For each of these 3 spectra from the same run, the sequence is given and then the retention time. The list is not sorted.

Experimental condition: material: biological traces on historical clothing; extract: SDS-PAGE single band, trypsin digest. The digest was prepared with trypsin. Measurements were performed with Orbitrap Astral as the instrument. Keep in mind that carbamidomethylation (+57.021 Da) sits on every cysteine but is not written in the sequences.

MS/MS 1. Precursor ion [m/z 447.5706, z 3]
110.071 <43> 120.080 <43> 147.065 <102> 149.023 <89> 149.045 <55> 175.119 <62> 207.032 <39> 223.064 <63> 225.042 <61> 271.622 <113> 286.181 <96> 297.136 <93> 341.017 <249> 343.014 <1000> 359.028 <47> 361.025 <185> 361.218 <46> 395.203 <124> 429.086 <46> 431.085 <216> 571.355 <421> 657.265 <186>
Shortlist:
1) HGSLM(ox)DLPLSVR 99%
Assignments: y1 (175.119), y3 (361.218), y5 (571.355), y5^2 (286.181), b4 (395.203), b5^2 (271.622), b6 (657.265), immonium H (110.071)
tR = 23.4 min

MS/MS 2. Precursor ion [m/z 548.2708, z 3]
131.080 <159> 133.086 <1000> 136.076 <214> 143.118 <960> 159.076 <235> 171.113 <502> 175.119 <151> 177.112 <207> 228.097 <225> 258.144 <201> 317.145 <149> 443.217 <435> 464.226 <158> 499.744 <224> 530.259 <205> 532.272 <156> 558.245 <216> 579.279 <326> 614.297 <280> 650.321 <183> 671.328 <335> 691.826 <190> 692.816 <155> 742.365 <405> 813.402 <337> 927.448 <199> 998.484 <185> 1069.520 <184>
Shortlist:
1) GLSSAASAANAAIDHMR 99%
Assignments: y1 (175.119), y3 (443.217), y4 (558.245), y5 (671.328), y6 (742.365), y7 (813.402), y8 (927.448), y8^2 (464.226), y9 (998.484), y9^2 (499.744), y10 (1069.520), y12^2 (614.297), b2 (171.113), b3 (258.144), a2 (143.118), internal-SA-28 (131.080), internal-SA (159.076), internal-SSAA (317.145)
tR = 23.8 min

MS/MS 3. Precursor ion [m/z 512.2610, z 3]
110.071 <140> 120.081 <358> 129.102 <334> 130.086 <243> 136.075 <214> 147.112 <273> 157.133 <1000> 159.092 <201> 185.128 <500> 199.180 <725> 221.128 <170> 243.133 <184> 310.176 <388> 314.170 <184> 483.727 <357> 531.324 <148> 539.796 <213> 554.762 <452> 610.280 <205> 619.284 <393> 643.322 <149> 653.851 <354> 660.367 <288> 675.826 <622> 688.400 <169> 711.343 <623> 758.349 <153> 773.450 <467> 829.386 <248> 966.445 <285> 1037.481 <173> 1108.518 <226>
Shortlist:
1) IAIEAAHADFWYK 99%
Assignments: y1 (147.112), y2 (310.176), y4 (643.322), y5 (758.349), y6 (829.386), y7 (966.445), y7^2 (483.727), y8 (1037.481), y9 (1108.518), y9^2 (554.762), y10^2 (619.284), y11^2 (675.826), y12^2 (711.343), b2 (185.128), y1-18 (129.102), y1-17 (130.086), y10-18^2 (610.280), a2 (157.133), internal-IE (243.133), internal-AIE (314.170), immonium H (110.071), immonium F (120.081), immonium Y (136.075), immonium W (159.092)
tR = 26.1 min